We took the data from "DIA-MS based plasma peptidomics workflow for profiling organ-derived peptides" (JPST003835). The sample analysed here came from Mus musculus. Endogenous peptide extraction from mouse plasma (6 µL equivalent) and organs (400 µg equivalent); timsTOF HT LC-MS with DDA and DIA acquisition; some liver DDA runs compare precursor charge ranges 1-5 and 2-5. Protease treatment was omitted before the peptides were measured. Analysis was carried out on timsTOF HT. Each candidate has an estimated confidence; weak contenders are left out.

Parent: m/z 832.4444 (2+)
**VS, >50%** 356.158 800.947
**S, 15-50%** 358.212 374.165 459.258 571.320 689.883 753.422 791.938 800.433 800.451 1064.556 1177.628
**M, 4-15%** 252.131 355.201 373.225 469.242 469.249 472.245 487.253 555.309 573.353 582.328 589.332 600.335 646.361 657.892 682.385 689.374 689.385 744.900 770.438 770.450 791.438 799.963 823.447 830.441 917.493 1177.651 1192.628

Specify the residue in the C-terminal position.
Residue: lysine (K).

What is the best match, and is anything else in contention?
SAQSILFM[+15.9949]AKVNNPK
Probability correct: 0.99

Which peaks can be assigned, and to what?
y3: 358.212
y4: 472.245
y5: 571.320
y7: 770.450
y8: 917.493
y9: 1064.556
y10: 1177.651
y10++: 589.332
y12++: 689.385
y13++: 753.422
b4: 374.165
b5: 487.253
b6: 600.335
b11: 1192.628
y6-NH3: 682.385
y13-NH3++: 744.900
b4-H2O: 356.158
b5-H2O: 469.242
b6-H2O: 582.328
b8-CH4SO: 830.441
a5: 459.258
precursor-CH4SO++: 800.451
precursor-H2O++: 823.447
y12++ iso1: 689.883

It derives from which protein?
Serine protease inhibitor A3K (Serpina3k, P07759), residues 404 to 418.